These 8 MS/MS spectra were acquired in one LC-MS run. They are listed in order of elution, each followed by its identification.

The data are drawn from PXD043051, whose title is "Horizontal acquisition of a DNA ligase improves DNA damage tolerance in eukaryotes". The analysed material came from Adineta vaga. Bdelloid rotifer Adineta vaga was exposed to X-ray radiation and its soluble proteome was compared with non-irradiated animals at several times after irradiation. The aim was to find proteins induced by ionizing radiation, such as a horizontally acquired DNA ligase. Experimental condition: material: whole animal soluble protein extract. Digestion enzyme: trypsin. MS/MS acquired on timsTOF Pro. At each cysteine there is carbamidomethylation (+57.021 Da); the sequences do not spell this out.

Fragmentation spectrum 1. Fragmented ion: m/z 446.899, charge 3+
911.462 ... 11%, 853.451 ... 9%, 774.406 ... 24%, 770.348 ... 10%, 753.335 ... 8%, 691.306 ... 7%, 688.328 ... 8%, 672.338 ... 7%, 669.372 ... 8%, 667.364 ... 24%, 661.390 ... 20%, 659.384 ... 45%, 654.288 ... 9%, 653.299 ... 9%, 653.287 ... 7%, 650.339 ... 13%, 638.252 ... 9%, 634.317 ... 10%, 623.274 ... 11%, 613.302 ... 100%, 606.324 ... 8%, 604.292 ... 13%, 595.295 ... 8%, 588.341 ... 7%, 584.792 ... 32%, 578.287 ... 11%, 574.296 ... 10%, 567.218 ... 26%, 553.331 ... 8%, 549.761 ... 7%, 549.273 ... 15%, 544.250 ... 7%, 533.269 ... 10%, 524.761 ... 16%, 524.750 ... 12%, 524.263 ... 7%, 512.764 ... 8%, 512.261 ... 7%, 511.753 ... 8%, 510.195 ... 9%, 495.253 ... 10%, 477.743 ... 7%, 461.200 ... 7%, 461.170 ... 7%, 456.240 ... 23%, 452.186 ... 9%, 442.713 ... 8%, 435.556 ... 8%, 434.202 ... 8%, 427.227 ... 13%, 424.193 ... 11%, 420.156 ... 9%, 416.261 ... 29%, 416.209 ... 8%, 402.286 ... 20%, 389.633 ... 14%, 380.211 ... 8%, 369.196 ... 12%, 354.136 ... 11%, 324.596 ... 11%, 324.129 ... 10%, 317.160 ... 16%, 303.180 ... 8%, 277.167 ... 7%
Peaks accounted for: 402.286: y3 +VKR, 588.341: y5 +AD, 659.384: y6 +A, 774.406: y7 +D, 911.462: y8 +H, 456.240: y8++, 549.273: y10++ +GE, 584.792: y11++ +A, 613.302: y12++ +G, 511.753: y9-H2O++, 604.292: y12-H2O++, 324.129: internal GEH
Putative IDs:
  LGAGEHDAADVKR (confidence 99%)
Formula: C55H91N19O20 | Calculated monoisotopic mass: 1337.6688 Da | Backbone bonds with an ion: 8 of 12 | Order not fixed by the main ion series: G4-E5, A9-D10, V11-R13

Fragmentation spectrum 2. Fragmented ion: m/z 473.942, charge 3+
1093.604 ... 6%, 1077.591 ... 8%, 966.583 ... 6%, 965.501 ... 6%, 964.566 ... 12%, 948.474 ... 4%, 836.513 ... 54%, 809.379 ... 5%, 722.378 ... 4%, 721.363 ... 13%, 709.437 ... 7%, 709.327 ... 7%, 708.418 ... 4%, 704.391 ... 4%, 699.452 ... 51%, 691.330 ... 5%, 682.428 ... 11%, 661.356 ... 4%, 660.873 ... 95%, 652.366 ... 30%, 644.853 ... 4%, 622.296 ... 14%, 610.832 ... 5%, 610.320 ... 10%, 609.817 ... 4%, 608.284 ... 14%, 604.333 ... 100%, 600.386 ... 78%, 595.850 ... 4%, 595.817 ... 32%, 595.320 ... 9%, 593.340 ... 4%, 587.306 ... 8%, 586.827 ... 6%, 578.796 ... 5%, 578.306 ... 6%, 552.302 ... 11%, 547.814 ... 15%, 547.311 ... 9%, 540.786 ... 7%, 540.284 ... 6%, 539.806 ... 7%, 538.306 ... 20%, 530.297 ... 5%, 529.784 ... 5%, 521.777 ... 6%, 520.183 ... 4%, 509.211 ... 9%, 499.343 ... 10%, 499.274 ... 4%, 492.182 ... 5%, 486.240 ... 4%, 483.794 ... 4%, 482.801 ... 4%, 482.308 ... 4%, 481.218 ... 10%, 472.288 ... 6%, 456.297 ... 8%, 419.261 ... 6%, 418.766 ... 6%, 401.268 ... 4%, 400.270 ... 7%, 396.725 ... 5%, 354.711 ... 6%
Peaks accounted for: 400.270: y3 +RPK, 499.343: y4 +V, 600.386: y5 +T, 699.452: y6 +V, 836.513: y7 +H, 418.766: y7++, 964.566: y8 +Q, 1093.604: y9 +E, 547.311: y9++, 604.333: y10++ +N, 660.873: y11++ +L, 721.363: b6, 482.308: y4-NH3, 682.428: y6-NH3, 538.306: y9-H2O++, 595.320: y10-H2O++, 595.817: y10-NH3++, 652.366: y11-NH3++, 456.297: internal VTVR, 509.211: internal NEQH
Putative IDs:
  VLNEQHVTVRPK (confidence 99%)
Formula: C62H106N20O18 | Calculated monoisotopic mass: 1418.7994 Da | Backbone bonds with an ion: 9 of 11 | Order not fixed by the main ion series: R10-K12

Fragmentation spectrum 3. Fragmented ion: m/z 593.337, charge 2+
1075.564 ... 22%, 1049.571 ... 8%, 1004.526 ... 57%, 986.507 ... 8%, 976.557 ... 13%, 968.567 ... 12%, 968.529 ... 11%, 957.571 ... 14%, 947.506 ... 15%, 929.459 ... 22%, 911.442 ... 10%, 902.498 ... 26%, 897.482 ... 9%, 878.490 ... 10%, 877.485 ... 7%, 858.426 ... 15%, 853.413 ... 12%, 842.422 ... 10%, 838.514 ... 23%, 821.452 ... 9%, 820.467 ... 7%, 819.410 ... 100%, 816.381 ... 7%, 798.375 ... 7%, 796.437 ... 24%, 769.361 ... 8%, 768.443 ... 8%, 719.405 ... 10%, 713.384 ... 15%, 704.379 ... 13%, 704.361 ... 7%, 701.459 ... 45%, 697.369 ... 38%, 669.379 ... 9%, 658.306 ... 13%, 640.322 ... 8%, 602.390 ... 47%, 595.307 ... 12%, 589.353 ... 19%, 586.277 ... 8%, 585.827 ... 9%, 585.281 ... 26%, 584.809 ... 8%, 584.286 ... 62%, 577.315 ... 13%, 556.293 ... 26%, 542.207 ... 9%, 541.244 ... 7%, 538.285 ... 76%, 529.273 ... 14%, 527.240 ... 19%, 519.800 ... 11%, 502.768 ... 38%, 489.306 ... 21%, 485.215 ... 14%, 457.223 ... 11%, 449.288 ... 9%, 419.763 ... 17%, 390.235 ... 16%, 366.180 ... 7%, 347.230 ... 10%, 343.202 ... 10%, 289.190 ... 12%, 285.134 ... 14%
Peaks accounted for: 289.190: y3 +AAK, 390.235: y4 +T, 489.306: y5 +V, 602.390: y6 +I, 701.459: y7 +V, 838.514: y8 +H, 419.763: y8++, 519.800: y10++ +AE, 485.215: b4, 584.286: b5 +V, 697.369: b6 +I, 796.437: b7 +V, 897.482: b8 +T, 968.529: b9 +A, 457.223: a4, 556.293: a5, 669.379: a6, 768.443: a7, 343.202: internal VTAA, 366.180: internal EHV, 449.288: internal HVIV
Putative IDs:
  FAEHVIVTAAK (confidence 99%)
Formula: C55H88N14O15 | Calculated monoisotopic mass: 1184.6554 Da | Backbone bonds with an ion: 8 of 10 | Order not fixed by the main ion series: A2-E3, A10-K11

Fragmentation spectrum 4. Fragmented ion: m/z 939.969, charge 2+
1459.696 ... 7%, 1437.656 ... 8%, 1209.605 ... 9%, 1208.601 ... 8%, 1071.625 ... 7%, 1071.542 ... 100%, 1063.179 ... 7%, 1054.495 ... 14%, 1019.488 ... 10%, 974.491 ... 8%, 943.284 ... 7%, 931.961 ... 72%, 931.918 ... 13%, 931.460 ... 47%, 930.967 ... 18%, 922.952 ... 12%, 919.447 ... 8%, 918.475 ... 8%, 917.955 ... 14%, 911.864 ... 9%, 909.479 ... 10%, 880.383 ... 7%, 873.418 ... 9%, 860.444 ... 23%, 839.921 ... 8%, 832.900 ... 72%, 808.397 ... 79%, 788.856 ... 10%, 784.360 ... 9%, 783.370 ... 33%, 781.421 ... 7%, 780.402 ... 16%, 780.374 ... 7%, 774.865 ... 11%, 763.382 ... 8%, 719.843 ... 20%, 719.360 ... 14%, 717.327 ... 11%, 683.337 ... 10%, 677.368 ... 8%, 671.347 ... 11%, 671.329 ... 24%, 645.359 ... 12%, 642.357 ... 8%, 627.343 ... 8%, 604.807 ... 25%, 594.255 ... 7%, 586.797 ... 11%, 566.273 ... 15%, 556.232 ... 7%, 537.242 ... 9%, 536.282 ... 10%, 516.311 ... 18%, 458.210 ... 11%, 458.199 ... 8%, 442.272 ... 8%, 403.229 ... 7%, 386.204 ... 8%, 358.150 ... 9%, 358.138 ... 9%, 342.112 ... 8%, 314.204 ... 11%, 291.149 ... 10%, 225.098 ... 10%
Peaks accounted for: 403.229: y3 +LDR, 516.311: y4 +I, 645.359: y5 +E, 860.444: y7 +SQ, 974.491: y8 +N, 1071.542: y9 +P, 536.282: y9++, 1208.601: y10 +H, 604.807: y10++, 1437.656: y12 +ND, 783.370: y13++ +Q, 832.900: y14++ +V, 314.204: b3 +TLV, 442.272: b4 +Q, 671.329: b6 +ND, 808.397: b7 +H, 1019.488: b9 +PN, 386.204: y3-NH3, 627.343: y5-H2O, 774.865: y13-NH3++, 1459.696: b13-NH3, 780.402: a7, 930.967: precursor-H2O++, 931.460: precursor-NH3++, 358.138: internal QND, 556.232: internal PNSQE, 931.961: precursor-NH3++ isotope, 1209.605: y10 isotope
Putative IDs:
  TLVQNDHPNSQEILDR (confidence 99%)
Formula: C78H127N25O29 | Calculated monoisotopic mass: 1877.9232 Da | Backbone bonds with an ion: 10 of 15 | Order not fixed by the main ion series: T1-L2, N5-D6, S10-Q11, L14-R16

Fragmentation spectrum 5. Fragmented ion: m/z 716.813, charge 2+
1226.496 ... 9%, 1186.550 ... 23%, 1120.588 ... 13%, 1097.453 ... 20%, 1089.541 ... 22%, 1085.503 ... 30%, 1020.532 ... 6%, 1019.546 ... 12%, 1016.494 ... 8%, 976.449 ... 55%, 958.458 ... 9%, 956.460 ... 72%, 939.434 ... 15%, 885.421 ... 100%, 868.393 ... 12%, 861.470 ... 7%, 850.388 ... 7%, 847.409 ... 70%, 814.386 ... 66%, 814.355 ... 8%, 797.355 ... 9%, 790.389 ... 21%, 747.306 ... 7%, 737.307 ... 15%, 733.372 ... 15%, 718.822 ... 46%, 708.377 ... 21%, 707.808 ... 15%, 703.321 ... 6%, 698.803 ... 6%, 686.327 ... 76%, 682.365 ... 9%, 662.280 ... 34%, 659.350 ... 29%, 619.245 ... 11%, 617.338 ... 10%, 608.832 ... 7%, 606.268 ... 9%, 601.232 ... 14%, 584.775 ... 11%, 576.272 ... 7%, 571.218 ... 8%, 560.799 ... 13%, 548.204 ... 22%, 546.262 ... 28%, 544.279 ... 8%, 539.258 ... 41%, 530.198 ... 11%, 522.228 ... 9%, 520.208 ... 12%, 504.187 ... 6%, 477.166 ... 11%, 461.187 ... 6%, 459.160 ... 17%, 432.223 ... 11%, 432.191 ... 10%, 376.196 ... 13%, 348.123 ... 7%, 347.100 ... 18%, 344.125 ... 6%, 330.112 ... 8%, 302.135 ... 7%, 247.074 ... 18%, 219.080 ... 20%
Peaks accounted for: 376.196: y3 +SNR, 539.258: y4 +Y, 686.327: y5 +F, 814.386: y6 +Q, 885.421: y7 +A, 956.460: y8 +A, 1085.503: y9 +E, 1186.550: y10 +T, 247.074: b2 +DM, 348.123: b3 +T, 477.166: b4 +E, 548.204: b5 +A, 619.245: b6 +A, 747.306: b7 +Q, 522.228: y4-NH3, 797.355: y6-NH3, 868.393: y7-NH3, 939.434: y8-NH3, 584.775: y10-H2O++, 330.112: b3-H2O, 459.160: b4-H2O, 530.198: b5-H2O, 601.232: b6-H2O, 219.080: a2, 520.208: a5, 707.808: precursor-H2O++, 302.135: internal TEA
Putative IDs:
  DMTEAAQFYSNR (confidence 99%)
Formula: C60H89N17O22S | Calculated monoisotopic mass: 1431.6089 Da | Backbone bonds with an ion: 8 of 11 | Order not fixed by the main ion series: D1-M2, S10-R12

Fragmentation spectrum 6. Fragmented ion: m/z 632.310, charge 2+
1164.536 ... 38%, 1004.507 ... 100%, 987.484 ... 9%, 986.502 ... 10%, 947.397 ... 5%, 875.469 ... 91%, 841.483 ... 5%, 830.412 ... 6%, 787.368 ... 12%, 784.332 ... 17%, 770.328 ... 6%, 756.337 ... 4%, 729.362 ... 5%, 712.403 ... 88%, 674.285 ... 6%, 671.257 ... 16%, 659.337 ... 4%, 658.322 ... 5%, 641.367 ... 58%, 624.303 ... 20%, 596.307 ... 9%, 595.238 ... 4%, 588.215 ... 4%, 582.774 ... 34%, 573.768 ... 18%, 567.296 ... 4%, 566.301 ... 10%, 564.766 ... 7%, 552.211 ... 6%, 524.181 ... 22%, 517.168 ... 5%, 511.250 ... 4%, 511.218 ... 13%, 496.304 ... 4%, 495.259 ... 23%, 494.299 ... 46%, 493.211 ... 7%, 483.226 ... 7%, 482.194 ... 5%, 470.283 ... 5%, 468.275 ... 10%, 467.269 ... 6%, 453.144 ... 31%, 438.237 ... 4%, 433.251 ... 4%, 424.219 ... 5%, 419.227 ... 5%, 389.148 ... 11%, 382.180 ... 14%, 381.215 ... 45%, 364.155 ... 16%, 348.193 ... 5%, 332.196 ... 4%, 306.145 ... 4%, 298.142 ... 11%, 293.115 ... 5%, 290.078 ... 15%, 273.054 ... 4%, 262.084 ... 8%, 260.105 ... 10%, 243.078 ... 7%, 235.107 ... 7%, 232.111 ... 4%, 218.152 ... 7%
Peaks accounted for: 218.152: y2 +AK, 381.215: y3 +Y, 494.299: y4 +L, 641.367: y5 +F, 712.403: y6 +A, 875.469: y7 +Y, 438.237: y7++, 1004.507: y8 +E, 1164.536: y9 +C, 582.774: y9++, 260.105: b2 +VC, 389.148: b3 +E, 552.211: b4 +Y, 770.328: b6 +AF, 348.193: y6-NH3++, 986.502: y8-H2O, 987.484: y8-NH3, 573.768: y9-H2O++, 232.111: a2, 235.107: internal YA, 262.084: internal CE-CO, 290.078: internal CE, 293.115: internal EY, 332.196: internal AFL, 382.180: internal YAF, 453.144: internal CEY, 495.259: internal YAFL, 511.218: internal EYAF, 524.181: internal CEYA
Putative IDs:
  VCEYAFLYAK (confidence 99%)
Formula: C60H86N12O16S | Calculated monoisotopic mass: 1262.6005 Da | Backbone bonds with an ion: 8 of 9 | Order not fixed by the main ion series: A9-K10

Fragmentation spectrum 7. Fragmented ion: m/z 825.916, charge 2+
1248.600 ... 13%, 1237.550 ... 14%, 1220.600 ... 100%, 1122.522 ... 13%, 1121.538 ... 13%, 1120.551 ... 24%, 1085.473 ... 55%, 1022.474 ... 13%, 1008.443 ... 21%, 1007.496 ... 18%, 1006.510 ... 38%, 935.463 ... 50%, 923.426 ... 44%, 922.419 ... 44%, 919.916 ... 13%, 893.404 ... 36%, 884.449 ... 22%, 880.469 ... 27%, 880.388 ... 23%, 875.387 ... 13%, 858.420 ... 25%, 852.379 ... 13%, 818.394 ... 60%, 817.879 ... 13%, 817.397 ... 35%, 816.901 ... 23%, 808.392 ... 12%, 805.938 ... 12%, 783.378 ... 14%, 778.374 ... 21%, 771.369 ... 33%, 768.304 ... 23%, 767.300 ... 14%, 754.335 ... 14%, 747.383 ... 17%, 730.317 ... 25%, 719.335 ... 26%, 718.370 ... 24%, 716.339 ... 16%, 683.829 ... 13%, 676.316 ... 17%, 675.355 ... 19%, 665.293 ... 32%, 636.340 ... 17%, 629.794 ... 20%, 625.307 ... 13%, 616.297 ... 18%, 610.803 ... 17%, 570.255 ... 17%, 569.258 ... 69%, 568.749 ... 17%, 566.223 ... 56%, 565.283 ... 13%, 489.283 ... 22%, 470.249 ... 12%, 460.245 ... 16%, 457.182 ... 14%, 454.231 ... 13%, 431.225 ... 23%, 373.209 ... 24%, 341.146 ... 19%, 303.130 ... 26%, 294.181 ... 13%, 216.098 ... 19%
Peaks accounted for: 294.181: y2 +FK, 636.340: y5 +NEV, 880.469: y7 +IM, 1220.600: y10 +PQD, 610.803: y10++, 718.370: y12++ +SK, 216.098: b2 +SQ, 303.130: b3 +S, 431.225: b4 +K, 771.369: b7 +PQD, 884.449: b8 +I, 629.794: b11++ +MNE, 754.335: b7-NH3, 816.901: precursor-H2O++, 817.397: precursor-NH3++, 341.146: internal PQD, 454.231: internal PQDI
Putative IDs:
  SQSKPQDIMNEVFK (confidence 99%)
Formula: C71H115N19O24S | Calculated monoisotopic mass: 1649.8083 Da | Backbone bonds with an ion: 8 of 13 | Order not fixed by the main ion series: S1-Q2, P5-D7, N10-E11, F13-K14

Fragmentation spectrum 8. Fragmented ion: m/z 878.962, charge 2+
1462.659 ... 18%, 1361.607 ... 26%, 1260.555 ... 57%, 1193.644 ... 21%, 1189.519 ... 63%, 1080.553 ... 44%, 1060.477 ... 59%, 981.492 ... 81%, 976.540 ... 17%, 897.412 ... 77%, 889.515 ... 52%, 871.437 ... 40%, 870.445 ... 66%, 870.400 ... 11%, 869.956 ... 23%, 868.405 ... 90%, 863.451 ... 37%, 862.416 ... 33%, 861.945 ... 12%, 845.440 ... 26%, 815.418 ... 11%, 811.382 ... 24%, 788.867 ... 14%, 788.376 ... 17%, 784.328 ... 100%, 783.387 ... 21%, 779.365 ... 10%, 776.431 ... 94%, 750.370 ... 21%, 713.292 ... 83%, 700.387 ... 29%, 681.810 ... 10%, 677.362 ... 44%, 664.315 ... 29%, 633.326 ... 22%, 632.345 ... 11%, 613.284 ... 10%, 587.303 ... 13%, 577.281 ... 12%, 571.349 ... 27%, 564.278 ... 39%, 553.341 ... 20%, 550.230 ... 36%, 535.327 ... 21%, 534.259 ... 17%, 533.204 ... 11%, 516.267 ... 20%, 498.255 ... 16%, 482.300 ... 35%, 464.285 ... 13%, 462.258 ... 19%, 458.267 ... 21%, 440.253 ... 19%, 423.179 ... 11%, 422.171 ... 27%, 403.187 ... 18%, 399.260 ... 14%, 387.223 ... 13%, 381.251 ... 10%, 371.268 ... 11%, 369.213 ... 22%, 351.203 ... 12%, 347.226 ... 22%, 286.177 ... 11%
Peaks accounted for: 347.226: y3 +ISK, 462.258: y4 +D, 577.281: y5 +D, 664.315: y6 +S, 811.382: y7 +F, 868.405: y8 +G, 981.492: y9 +L, 1080.553: y10 +V, 1193.644: y11 +L, 564.278: b5, 677.362: b6 +L, 776.431: b7 +V, 889.515: b8 +L, 869.956: precursor-H2O++, 870.445: precursor-NH3++
Putative IDs:
  KNTGYLVLGFSDDISK (confidence 99%)
Formula: C79H125N19O26 | Calculated monoisotopic mass: 1755.9043 Da | Backbone bonds with an ion: 9 of 15 | Order not fixed by the main ion series: K1-Y5, I14-K16